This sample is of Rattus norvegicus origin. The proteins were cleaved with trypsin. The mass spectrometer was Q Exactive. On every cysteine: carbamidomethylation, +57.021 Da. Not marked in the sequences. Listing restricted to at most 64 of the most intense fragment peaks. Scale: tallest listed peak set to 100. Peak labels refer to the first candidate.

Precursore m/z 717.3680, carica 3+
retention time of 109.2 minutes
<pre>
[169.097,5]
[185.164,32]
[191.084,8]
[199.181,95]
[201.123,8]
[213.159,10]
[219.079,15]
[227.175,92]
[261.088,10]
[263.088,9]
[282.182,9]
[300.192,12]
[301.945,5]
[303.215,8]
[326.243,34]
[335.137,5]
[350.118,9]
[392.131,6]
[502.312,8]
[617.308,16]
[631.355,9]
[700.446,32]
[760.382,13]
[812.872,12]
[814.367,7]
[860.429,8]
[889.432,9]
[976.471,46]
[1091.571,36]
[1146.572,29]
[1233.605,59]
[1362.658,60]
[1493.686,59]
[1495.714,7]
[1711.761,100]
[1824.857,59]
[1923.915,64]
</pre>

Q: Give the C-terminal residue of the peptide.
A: Lysine (K)

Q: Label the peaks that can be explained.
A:
y2 +RK	303.215
y4 +AQ	502.312
y5 +E	631.355
y6 +E	760.382
y7 +E	889.432
y8 +S	976.471
y10 +GL	1146.572
y11 +S	1233.605
y11++	617.308
y12 +E	1362.658
y13 +M	1493.686
y14++ +M	812.872
y15 +S	1711.761
y16 +I	1824.857
y17 +V	1923.915
b2 +LI	227.175
b3 +V	326.243
a2	199.181
int. IV-CO	185.164
int. SM-CO	191.084
int. IS	201.123
int. IV	213.159
int. SM	219.079
int. ME	261.088
int. MM	263.088
int. VIS-H2O	282.182
int. VIS	300.192
int. SMM	350.118
int. MME	392.131

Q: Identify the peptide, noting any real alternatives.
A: LIVISMMESGLSEEEAQRK [confident]